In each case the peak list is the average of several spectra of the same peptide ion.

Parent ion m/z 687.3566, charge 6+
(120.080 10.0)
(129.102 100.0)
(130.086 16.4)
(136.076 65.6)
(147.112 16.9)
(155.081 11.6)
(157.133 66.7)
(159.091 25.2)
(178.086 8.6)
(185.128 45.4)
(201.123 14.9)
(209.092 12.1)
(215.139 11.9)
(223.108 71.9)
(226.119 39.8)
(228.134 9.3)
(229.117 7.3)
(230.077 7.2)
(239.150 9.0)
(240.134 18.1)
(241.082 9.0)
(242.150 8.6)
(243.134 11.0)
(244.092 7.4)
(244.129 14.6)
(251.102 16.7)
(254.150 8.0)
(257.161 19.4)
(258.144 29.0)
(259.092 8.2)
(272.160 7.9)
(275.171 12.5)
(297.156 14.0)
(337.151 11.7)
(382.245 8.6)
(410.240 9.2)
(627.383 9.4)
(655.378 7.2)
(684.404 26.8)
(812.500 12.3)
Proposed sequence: LASYLDKVQALEEANNDLENKIQDWYDKKGPAAIQK
Certainty: 0.60
Peak labels: 129.102 y1-H2O; 130.086 y1-NH3; 136.076 Y immonium; 147.112 y1; 155.081 GP internal; 157.133 a2; 159.091 W immonium; 185.128 b2; 201.123 LD-CO internal; 215.139 LE-CO internal; 223.108 SY-CO internal; 226.119 GPA internal; 228.134 VQ internal; 229.117 LD internal; 230.077 ND internal; 240.134 PAA internal; 241.082 EE-H2O internal; 242.150 IQ internal; 243.134 LE internal; 244.092 EN internal; 244.129 DK internal; 251.102 SY internal; 254.150 b3-H2O; 257.161 y2-H2O; 258.144 y2-NH3; 259.092 EE internal; 272.160 b3; 275.171 y2; 297.156 GPAA internal; 627.383 y6; 684.404 y7; 812.500 y8

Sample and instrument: The sample was obtained from Homo sapiens. How were the ions fragmented? By HCD.